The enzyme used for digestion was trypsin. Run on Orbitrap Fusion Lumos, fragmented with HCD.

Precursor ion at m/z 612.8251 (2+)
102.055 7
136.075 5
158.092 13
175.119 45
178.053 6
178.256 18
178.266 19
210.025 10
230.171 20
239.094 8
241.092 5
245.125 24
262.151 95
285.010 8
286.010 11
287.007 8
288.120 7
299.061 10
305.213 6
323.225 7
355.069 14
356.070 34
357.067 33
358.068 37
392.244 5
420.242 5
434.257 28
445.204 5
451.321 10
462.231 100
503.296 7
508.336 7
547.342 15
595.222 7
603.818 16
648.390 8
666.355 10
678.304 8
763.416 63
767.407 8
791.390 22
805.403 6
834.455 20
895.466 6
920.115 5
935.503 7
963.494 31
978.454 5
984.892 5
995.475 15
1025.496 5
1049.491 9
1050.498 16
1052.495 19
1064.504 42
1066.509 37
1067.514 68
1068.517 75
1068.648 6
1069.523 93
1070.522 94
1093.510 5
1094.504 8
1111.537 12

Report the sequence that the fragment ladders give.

The precursor ion at m/z 612.8251 carries charge 2+, so its neutral mass is 1223.636 Da.

Series: y; read from: C-terminus; start: water plus a proton (19.018):
y1 175.119: +156.101 = R
y2 262.151: +87.032 = S
y4 462.231: +200.080 = a gap that fits A + E (order open)
y6 678.304: +216.073 = a gap that fits D + T, or E + S (order open)
y7 791.390: +113.086 = L/I
The last y ion falls 433.25 short of MH+, which corresponds to E with the terminal +304.21

Start at 1.007 (a proton) and follow the b series from the N-terminus:
b1 434.257: +433.250 = E with the terminal +304.21
b2 547.342: +113.085 = L/I
b3 648.390: +101.048 = T
b4 763.416: +115.026 = D
b5 834.455: +71.039 = A
b6 963.494: +129.039 = E
The last b ion falls 243.14 short of MH+ minus water, which corresponds to a gap that fits R + S (order open)

The peptide that matches is (+304.21)-ELTDAESR, with a calculated mass of 1223.632 Da. Note that the steps do not separate L from I.

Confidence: 0.99
Fragment assignments: {"E immonium": 102.055, "y1-NH3": 158.092, "y1": 175.119, "y2-NH3": 245.125, "y2": 262.151, "TDA internal": 288.120, "intact tag": 305.213, "b1": 434.257, "y4-NH3": 445.204, "y4": 462.231, "b2": 547.342, "prec-H2O++": 603.818, "b3": 648.390, "y6": 678.304, "b4": 763.416, "y7": 791.390, "b5": 834.455, "a6": 935.503, "b6": 963.494}